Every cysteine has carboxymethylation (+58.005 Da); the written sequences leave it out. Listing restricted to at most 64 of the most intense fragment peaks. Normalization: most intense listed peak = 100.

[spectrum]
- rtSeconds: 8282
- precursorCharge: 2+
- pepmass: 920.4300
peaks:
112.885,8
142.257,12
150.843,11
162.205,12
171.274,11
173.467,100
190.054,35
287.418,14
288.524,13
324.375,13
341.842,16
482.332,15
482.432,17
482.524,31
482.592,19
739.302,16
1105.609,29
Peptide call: (ac)-M(ox)DDSEVESTASILASVK
Est. probability: 60%
Alternatives: none
Measured neutral mass: 1838.845 Da
Marked peaks: 190.05: b1, 1105.61: y11

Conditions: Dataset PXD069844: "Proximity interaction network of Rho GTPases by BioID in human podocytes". The material is from Homo sapiens. The proteins had been digested by trypsin. The mass spectrometer was Orbitrap Fusion.